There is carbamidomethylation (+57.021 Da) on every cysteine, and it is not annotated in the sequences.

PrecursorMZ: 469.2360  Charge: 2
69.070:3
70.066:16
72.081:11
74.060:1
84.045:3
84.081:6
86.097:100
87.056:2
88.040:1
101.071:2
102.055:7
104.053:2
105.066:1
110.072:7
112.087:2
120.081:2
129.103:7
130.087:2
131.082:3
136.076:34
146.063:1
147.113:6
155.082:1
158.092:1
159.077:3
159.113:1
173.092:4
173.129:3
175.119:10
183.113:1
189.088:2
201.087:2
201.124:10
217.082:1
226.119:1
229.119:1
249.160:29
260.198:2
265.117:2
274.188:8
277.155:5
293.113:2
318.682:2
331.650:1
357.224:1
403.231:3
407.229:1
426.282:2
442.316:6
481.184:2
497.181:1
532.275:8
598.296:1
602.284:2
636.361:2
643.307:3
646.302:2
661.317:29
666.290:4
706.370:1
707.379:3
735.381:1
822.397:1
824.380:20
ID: IYEEEVR
Confidence: high
Mods: none
Chemical formula: C41H64N10O15
Backbone bonds with an ion: 6 of 6
Species: Mus musculus
Observed mass: 936.457 Da
Matched peaks:
175.119: y1+
274.188: y2+
403.231: y3+
532.275: y4+
661.317: y5+
824.380: y6+
277.155: b2+
158.092: y1-NH3+
643.307: y5-H2O+
249.160: a2+
201.124: EV-CO internal
229.119: EV internal
265.117: YE-CO internal
293.113: YE internal
72.081: immonium V
84.045: immonium E-H2O
86.097: immonium L/I
102.055: immonium E
112.087: immonium R-NH3
136.076: immonium Y

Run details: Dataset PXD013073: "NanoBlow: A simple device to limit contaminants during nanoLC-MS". The specimen is from Mus musculus. Conditions of this sample: material: brain tryptic digest; dose: 100 ng peptide injected. Digestion protease: trypsin. Peptides were fragmented with HCD and the spectra were recorded on Q Exactive.